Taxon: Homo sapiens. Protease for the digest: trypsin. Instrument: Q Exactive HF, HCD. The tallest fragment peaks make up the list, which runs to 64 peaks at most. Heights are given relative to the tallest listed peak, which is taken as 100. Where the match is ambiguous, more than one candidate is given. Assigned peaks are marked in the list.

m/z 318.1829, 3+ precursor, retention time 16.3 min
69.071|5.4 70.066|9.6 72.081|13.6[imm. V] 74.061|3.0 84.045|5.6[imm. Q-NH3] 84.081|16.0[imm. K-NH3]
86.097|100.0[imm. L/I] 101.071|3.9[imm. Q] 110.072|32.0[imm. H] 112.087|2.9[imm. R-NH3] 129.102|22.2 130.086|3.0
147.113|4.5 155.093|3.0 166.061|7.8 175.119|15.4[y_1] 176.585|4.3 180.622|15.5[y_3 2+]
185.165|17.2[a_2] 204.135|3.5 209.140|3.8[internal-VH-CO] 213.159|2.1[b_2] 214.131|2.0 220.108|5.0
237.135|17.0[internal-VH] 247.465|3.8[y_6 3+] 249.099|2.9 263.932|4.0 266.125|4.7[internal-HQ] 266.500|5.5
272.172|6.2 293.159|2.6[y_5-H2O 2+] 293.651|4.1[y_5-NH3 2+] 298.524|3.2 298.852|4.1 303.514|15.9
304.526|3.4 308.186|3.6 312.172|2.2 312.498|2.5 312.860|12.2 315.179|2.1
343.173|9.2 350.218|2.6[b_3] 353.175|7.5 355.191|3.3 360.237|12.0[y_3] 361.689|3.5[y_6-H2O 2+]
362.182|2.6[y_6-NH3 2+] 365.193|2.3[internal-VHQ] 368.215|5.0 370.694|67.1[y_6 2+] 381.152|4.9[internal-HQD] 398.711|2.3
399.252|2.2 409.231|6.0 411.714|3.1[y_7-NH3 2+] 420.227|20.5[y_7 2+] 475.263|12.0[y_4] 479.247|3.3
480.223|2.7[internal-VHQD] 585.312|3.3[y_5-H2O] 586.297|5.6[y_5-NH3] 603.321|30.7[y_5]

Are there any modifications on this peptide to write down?
No modification to report.

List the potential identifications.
{"IVHQDGKR": "almost certain"}